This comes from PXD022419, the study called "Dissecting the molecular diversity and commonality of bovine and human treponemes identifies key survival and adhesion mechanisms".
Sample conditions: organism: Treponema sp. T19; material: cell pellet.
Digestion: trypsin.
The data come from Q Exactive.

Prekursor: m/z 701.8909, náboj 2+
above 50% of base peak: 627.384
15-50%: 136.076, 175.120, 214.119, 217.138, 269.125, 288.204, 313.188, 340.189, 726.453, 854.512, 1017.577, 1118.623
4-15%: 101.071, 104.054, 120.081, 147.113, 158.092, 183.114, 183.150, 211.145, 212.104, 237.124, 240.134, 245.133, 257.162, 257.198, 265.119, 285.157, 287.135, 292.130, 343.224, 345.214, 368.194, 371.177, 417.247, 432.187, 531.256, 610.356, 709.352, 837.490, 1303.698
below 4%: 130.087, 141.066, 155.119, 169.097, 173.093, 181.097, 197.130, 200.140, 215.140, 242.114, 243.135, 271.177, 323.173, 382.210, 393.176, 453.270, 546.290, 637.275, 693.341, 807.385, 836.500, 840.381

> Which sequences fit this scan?
VGGATYQVPIEIR
P(correct): 99%

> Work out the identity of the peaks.
175.12 y1; 288.20 y2; 417.25 y3; 627.38 y5; 726.45 y6; 854.51 y7; 1017.58 y8; 1118.62 y9; 1303.70 y12; 214.12 b3; 285.16 b4; 158.09 y1-NH3; 271.18 y2-NH3; 610.36 y5-NH3; 836.50 y7-H2O; 837.49 y7-NH3; 368.19 b5-H2O; 531.26 b6-H2O; 257.16 a4; 173.09 internal-AT; 183.15 internal-PI-CO; 197.13 internal-VP; 211.15 internal-PI; 215.14 internal-IE-CO; 237.12 internal-TY-CO; 243.14 internal-IE; 265.12 internal-TY; 287.14 internal-GGAT; 292.13 internal-YQ; 340.19 internal-PIE; 393.18 internal-TYQ; 453.27 internal-PIEI; 101.07 Imm-Q; 136.08 Imm-Y

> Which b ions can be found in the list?
b3 and b4.

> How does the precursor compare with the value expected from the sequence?
The m/z should be 701.8881 in theory, so the error is +4.0 ppm.

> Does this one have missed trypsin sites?
No, none.

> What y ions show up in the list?
y1, y2, y3, y5, y6, y7, y8, y9 and y12.